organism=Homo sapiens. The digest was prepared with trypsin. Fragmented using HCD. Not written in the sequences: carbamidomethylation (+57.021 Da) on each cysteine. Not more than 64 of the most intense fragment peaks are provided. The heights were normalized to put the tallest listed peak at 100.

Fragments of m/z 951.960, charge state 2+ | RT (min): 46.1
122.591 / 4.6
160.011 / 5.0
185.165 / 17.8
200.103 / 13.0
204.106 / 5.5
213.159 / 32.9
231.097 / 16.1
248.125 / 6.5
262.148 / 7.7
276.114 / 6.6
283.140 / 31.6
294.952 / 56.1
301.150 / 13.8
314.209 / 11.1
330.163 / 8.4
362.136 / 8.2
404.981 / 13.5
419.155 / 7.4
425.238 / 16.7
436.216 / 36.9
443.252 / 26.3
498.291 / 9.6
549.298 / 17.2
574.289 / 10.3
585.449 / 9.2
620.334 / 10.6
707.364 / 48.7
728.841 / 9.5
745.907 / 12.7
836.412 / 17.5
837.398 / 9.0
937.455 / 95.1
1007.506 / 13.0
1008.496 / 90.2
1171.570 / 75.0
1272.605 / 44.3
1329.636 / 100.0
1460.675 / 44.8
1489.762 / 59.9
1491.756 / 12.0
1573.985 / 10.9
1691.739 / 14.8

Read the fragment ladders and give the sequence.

The precursor ion (m/z 951.960, charge 2+) has a neutral mass of 1901.905 Da.

y series, read from the C-terminus, starting from water plus a proton (19.018):
y2 262.148: +243.130 = a gap that may be D + K, or R + S (this step gives no order)
y4 436.216: +174.068 = maybe S + S
y5 549.298: +113.082 = L/I
y6 620.334: +71.036 = A
y7 707.364: +87.030 = S
y8 836.412: +129.048 = maybe E
y9 937.455: +101.043 = T
y10 1008.496: +71.041 = A
y11 1171.570: +163.074 = Y
y12 1272.605: +101.035 = T
y13 1329.636: +57.031 = G
y14 1460.675: +131.039 = M
Gap between the last y ion and the whole peptide (MH+): 442.24 = a gap, not read here

b ions: N-terminus first, starting mass one proton (1.007):
b2 213.159: +212.152 = a gap that may be L/I + V (this step gives no order)
b3 314.209: +101.050 = T
b4 443.252: +129.043 = E
b5 574.289: +131.037 = M

Partial sequence: [212.152]TEMGTYAT[129.048]SAL[174.068][243.130]. Mass does not tell L from I, so L stands for either.

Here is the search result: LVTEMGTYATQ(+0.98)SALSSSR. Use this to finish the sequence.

The gap of 212.152 is LV, calculated 212.152.
The gap of 129.048 is Q(+0.98), calculated 129.043.
The gap of 174.068 is SS, calculated 174.064.
The gap of 243.130 is SR, calculated 243.133.
Peptide mass: 1901.904 Da (calculated).

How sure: 0.99
Assignments: 185.165 -> a2; 213.159 -> b2; 231.097 -> int. TE; 262.148 -> y2; 314.209 -> b3; 330.163 -> int. VTE; 362.136 -> int. TEM; 425.238 -> b4-18; 436.216 -> y4; 443.252 -> b4; 549.298 -> y5; 574.289 -> b5; 620.334 -> y6; 707.364 -> y7; 836.412 -> y8; 937.455 -> y9; 1008.496 -> y10; 1171.570 -> y11; 1272.605 -> y12; 1329.636 -> y13; 1460.675 -> y14